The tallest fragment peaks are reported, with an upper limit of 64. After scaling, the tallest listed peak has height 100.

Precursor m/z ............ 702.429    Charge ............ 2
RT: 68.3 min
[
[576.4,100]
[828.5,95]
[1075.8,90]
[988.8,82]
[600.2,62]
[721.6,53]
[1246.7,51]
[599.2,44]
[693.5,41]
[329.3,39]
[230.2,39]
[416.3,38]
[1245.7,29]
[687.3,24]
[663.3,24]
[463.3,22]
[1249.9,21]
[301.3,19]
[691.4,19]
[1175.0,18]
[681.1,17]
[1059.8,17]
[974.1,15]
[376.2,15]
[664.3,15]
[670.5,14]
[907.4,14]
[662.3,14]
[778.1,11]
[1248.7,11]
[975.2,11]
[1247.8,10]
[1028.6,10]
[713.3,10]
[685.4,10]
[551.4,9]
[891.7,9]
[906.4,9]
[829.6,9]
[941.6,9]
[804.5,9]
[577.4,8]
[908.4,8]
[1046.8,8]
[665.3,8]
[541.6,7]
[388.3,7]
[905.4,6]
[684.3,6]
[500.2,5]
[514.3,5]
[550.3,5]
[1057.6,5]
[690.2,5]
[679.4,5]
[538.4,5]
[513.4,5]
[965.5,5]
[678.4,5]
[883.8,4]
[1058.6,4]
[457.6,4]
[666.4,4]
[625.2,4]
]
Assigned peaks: 301.3: a1; 329.3: b1; 376.2: y1; 388.3: a2; 416.3: b2; 463.3: y2; 513.4: b3; 538.4: y8++; 576.4: y3; 577.4: y3 isotope; 600.2: b4; 685.4: a5; 691.4: y4; 693.5: precursor-H2O++; 713.3: b5; 804.5: y5; 828.5: b6; 829.6: b6 isotope; 891.7: y6; 941.6: b7; 988.8: y7; 1028.6: b8; 1057.6: y8-H2O; 1075.8: y8
Likeliest peptide: [TMT6plex]-VSPSLDLSK[TMT6plex]
Certainty: 0.99
Mods: a TMT 6/10/11-plex tag on the N-terminus and a TMT 6/10/11-plex tag on K9; Calculated mass: 1402.8437 Da; Matched intensity: 56%; From protein: Filamin-A (FLNA, P21333)

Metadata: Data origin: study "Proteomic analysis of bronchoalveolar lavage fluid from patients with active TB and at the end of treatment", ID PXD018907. Derived from Homo sapiens. The sample: material: bronchoalveolar lavage fluid supernatant; mixed groups: active TB pretreatment and end of treatment in one TMT set; extract: albumin and IgG depleted, C18 StageTip fractionated peptides; fraction: fraction 6. Enzyme: trypsin. Mass spectrometer: Orbitrap Fusion Lumos. Fragmentation method: CID. Fragments were measured at unit resolution, so match them within 0.5 m/z.